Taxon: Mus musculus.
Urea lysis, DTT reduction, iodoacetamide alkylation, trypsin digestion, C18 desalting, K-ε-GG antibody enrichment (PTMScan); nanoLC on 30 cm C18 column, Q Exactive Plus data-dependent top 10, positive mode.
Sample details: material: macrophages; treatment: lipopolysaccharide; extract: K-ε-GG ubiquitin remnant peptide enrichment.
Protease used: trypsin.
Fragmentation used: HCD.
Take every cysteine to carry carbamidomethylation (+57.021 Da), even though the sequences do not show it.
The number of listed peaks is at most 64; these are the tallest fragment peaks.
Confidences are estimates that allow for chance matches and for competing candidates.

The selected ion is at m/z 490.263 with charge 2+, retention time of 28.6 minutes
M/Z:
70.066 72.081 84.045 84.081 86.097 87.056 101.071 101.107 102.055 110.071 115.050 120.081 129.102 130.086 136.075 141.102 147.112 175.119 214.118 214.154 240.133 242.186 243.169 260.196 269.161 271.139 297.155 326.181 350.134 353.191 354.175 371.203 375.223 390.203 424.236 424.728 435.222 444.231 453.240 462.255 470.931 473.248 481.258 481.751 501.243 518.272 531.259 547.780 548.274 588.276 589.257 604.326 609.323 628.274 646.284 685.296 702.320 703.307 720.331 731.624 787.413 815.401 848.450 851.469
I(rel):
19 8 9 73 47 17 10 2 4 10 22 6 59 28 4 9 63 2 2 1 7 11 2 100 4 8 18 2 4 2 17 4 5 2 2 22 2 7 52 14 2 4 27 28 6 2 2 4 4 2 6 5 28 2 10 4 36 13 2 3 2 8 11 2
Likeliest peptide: QK(+114.04)FSDLK
Conf.: 0.35
Lower-ranked matches: K(+114.04)QFSDLK (confidence 0.35)
Observed mass: 978.511 Da
Fragment annotation, taking the likeliest candidate: 84.045 imm. Q-NH3, 84.081 imm. K-NH3, 86.097 imm. L/I, 101.071 a1, 101.107 imm. K, 120.081 imm. F, 129.102 y1-H2O, 130.086 y1-NH3, 147.112 y1, 242.186 y2-H2O, 243.169 y2-NH3, 260.196 y2, 350.134 internal FSD, 353.191 b2-H2O, 354.175 b2-NH3, 371.203 b2, 375.223 y3, 462.255 y4, 481.258 precursor-H2O++, 481.751 precursor-NH3++, 501.243 b3-NH3, 518.272 b3, 588.276 b4-NH3, 609.323 y5, 702.320 b5-H2O, 703.307 b5-NH3, 720.331 b5, 815.401 b6-H2O